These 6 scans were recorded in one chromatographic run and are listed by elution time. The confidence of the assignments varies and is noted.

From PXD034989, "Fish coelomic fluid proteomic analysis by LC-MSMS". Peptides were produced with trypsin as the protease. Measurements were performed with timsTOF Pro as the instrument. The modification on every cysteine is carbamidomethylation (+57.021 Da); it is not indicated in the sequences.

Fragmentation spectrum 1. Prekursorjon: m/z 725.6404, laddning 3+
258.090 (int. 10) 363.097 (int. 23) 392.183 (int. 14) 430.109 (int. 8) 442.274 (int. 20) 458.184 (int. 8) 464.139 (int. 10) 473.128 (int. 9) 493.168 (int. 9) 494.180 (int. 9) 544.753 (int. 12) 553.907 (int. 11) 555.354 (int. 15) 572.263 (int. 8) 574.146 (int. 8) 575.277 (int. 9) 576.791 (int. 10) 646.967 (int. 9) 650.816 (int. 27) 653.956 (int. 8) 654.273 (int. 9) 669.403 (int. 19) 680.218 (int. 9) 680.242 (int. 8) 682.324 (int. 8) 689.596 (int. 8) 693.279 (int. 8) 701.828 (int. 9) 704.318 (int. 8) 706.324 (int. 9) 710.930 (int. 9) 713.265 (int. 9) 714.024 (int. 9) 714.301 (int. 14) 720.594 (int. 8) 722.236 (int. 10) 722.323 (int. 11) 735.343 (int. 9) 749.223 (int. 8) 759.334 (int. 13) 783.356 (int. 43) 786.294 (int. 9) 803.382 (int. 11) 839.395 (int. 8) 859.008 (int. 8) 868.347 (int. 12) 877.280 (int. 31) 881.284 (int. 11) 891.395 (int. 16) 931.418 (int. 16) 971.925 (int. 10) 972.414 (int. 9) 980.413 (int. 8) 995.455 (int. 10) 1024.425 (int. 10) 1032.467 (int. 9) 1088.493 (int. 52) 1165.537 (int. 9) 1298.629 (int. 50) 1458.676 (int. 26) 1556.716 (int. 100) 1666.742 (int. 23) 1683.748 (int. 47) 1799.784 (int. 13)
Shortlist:
1. GASCDEPCPIGTFGPGCQHK (90%)
Precursor mass error: +0.7 ppm | Residues whose order the peaks leave open: G1-S3, D5-P7, P9-I10, G11-F13, G14-G16, C17-K20
Matched peaks:
mz,ion
363.097,internal SCD
392.183,y(7)++
544.753,y(10)++
572.263,y(4)+
783.356,y(7)+
877.280,b(8)+
891.395,y(16)-H2O++
980.413,y(17)++
1088.493,y(10)+
1298.629,y(12)+
1458.676,y(13)+
1666.742,y(15)-H2O+
1799.784,y(16)+

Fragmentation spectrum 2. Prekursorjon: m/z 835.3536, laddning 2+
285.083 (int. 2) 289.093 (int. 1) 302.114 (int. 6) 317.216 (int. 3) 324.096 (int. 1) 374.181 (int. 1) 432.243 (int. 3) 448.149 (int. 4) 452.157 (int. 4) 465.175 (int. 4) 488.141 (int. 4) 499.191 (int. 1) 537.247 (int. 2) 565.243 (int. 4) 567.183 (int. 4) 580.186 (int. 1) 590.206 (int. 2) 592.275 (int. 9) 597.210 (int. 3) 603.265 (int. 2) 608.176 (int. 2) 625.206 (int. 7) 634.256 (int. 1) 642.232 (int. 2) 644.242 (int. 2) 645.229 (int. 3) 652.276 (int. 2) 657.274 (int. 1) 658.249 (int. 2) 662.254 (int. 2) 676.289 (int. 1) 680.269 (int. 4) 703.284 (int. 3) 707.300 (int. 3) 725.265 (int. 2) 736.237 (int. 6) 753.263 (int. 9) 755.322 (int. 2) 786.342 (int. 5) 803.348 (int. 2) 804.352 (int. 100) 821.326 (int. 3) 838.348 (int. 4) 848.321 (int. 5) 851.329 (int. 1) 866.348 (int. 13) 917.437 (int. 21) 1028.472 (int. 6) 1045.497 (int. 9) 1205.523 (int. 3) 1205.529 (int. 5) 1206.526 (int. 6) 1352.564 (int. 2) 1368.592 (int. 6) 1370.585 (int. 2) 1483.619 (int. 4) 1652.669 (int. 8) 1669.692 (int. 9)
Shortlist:
1. WDYCQIPDCDGLK (99%)
Precursor mass error: +0.8 ppm | Residues whose order the peaks leave open: G11-K13
Matched peaks:
mz,ion
289.093,internal CQ
302.114,b(2)+
317.216,y(3)+
432.243,y(4)+
452.157,internal YCQ
465.175,b(3)+
488.141,internal PDCD
565.243,internal YCQI
567.183,internal DYCQ
592.275,y(5)+
597.210,a(4)+
603.265,y(10)++
625.206,b(4)+
658.249,internal PDCDGL
676.289,y(11)-NH3++
707.300,y(6)+
725.265,a(5)+
736.237,b(5)-NH3+
753.263,b(5)+
786.342,y(7)-H2O+
804.352,y(7)+
838.348,a(6)+
866.348,b(6)+
917.437,y(8)+
1028.472,y(9)-NH3+
1045.497,y(9)+
1205.529,y(10)+
1206.526,y(10)+ M+1
1368.592,y(11)+
1483.619,y(12)+
1669.692,precursor+

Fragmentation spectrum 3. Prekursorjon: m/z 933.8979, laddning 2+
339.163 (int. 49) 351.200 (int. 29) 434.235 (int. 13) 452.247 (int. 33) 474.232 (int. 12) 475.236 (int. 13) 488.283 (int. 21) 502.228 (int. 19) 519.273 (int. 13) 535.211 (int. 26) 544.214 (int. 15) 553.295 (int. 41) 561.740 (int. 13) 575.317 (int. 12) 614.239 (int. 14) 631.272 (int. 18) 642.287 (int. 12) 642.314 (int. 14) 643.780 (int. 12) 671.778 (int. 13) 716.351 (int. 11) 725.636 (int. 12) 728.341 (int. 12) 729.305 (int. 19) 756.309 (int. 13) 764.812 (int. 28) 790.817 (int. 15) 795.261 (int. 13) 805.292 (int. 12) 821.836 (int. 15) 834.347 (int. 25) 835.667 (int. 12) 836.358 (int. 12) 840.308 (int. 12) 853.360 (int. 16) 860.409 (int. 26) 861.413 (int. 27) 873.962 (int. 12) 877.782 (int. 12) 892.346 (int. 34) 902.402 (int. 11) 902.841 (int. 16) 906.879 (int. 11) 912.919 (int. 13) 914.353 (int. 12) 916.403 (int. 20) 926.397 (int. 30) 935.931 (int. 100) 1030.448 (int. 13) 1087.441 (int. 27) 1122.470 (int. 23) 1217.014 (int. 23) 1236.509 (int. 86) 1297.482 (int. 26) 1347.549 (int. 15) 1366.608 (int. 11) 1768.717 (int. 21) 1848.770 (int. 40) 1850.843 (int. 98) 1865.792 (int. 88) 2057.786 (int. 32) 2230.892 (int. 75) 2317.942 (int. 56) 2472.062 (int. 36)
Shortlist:
1. (-17.03)-QLNYENM(+15.99)DGSYTTFGK (99%)
Precursor mass error: +1.8 ppm | Residues whose order the peaks leave open: Q1-L2, G9-S10, F14-K16
Matched peaks:
mz,ion
339.163,b(3)+
351.200,y(3)+
434.235,y(4)-H2O+
452.247,y(4)+
474.232,a(4)+
502.228,b(4)+
553.295,y(5)+
561.740,y(10)++
614.239,b(5)-NH3+
631.272,b(5)+
716.351,y(6)+
756.309,y(13)-NH3++
764.812,y(13)++
821.836,y(14)++
860.409,y(8)+
861.413,y(8)+ M+1
892.346,b(7)+
1122.470,y(10)+
1236.509,y(11)+
1347.549,y(12)-H2O+

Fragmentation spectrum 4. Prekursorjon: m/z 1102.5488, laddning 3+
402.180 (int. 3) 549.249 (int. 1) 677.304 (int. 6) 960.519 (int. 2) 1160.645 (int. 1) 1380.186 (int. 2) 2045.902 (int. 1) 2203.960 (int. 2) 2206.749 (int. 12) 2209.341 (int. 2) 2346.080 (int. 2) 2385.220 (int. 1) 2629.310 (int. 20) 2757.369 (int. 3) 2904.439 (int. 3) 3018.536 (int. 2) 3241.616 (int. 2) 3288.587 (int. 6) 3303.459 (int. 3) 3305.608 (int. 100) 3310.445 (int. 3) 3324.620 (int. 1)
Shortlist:
1. CQIFQPM(+15.99)AAQQEAFGSVHVLSPPPTQPAPR (60%)
Matched peaks:
mz,ion
402.180,b(3)+
549.249,b(4)+
677.304,b(5)+
960.519,y(9)+
1160.645,y(11)+
2346.080,b(21)+
2385.220,y(23)+
2629.310,y(25)+
2757.369,y(26)+
2904.439,y(27)+
3305.608,precursor+

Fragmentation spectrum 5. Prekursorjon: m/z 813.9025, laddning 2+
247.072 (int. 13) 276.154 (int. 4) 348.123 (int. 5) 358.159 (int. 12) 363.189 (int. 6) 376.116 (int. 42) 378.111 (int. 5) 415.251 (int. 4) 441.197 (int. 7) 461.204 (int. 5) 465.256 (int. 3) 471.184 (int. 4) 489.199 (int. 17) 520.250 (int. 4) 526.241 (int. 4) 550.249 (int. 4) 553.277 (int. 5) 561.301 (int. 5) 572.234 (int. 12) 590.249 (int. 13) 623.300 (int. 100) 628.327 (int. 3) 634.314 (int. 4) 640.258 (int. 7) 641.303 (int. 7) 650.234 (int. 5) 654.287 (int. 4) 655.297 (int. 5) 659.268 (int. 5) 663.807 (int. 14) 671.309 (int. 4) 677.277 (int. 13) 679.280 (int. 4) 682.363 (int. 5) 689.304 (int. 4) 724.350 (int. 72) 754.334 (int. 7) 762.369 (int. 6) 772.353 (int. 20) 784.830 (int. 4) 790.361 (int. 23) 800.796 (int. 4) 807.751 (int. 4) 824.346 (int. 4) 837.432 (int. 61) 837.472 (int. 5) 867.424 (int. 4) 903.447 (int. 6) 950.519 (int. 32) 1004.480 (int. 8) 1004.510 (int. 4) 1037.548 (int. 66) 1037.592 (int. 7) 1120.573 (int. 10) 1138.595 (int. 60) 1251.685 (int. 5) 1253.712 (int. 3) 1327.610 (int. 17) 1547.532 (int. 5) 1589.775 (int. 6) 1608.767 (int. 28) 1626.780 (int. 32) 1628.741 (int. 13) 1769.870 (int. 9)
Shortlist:
1. MDELTSLLTPYSEK (99%)
Precursor mass error: +2.8 ppm | Residues whose order the peaks leave open: M1-D2, P10-Y11, E13-K14
Matched peaks:
mz,ion
247.072,b(2)+
276.154,y(2)+
348.123,a(3)+
358.159,internal DEL
363.189,y(3)+
376.116,b(3)+
415.251,internal LTSL
461.204,a(4)+
471.184,b(4)-H2O+
489.199,b(4)+
572.234,b(5)-H2O+
590.249,b(5)+
623.300,y(5)+
659.268,b(6)-H2O+
677.277,b(6)+
724.350,y(6)+
762.369,a(7)+
772.353,b(7)-H2O+
790.361,b(7)+
837.432,y(7)+
903.447,b(8)+
950.519,y(8)+
1037.548,y(9)+
1120.573,y(10)-H2O+
1138.595,y(10)+
1251.685,y(11)+
1626.780,precursor+

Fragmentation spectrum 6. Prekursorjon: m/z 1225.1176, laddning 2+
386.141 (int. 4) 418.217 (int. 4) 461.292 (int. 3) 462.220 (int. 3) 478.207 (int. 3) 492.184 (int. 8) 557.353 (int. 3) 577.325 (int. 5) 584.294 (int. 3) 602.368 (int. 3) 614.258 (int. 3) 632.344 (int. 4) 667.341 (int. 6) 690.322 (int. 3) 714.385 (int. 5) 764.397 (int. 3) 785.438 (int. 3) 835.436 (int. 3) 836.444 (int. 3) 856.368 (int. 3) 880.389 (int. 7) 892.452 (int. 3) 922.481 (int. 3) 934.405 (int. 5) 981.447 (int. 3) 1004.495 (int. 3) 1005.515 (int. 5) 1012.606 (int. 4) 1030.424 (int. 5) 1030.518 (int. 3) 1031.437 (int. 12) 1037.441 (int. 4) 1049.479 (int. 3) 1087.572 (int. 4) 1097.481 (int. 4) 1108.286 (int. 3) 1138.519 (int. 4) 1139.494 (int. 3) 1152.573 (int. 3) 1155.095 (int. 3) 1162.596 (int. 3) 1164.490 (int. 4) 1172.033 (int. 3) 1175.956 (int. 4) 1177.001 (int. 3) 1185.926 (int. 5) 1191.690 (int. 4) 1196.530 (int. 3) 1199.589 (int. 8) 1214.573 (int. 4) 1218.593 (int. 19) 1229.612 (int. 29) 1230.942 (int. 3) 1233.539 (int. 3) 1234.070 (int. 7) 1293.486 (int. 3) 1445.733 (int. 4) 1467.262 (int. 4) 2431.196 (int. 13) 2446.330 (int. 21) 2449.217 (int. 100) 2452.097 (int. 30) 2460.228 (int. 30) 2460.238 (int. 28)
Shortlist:
1. YIWINWQNIPEASANNFQIK (60%)
Matched peaks:
mz,ion
632.344,y(5)-NH3+
1004.495,b(7)+
1218.593,y(11)+
1445.733,y(13)+
2449.217,precursor+